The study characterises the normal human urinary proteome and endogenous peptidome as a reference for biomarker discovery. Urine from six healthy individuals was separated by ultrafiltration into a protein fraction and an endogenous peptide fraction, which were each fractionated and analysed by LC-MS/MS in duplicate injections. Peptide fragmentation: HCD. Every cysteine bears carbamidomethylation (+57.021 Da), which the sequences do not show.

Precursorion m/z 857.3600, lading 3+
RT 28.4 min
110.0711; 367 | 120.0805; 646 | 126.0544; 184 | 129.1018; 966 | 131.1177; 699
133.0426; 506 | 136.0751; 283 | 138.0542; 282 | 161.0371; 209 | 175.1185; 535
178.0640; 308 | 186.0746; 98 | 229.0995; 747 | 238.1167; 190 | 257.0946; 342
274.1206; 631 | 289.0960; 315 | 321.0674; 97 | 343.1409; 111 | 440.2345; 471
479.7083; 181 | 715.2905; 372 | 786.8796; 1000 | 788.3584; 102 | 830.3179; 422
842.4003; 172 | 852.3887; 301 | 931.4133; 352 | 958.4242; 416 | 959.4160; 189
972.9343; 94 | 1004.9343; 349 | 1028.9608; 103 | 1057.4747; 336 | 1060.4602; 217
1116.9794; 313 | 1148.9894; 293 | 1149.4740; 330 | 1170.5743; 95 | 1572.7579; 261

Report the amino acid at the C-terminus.
Arginine, symbol R.

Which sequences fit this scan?
LCCQM[Oxidation]CEPGTFLVKDCDQHR, near certain

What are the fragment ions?
y13²⁺ at 786.8796 | imm F at 120.0805 | b2 at 274.1206 | y1 at 175.1185 | imm C(cam) at 133.0426 | y3 at 440.2345 | y6 at 830.3179 | y7 at 958.4242 | y5 at 715.2905 | imm H at 110.0711 | y15²⁺ at 931.4133 | y16²⁺ at 1004.9343 | y8 at 1057.4747 | internal-CQ at 289.0960 | y18-CH4SO²⁺ at 1116.9794 | y18²⁺ at 1148.9894 | y13 at 1572.7579 | y17-NH3²⁺ at 1060.4602 | y7²⁺ at 479.7083 | y14-H2O²⁺ at 842.4003 | internal-CC at 321.0674 | y9 at 1170.5743 | y16-CH4SO²⁺ at 972.9343

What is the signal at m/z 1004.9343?
m/z 1004.9343 corresponds to y16²⁺, i.e. the last 16 residues (MCEPGTFLVKDCDQHR), charge 2+.

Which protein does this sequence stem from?
CD27 antigen (CD27, P26842), residues 38 to 57.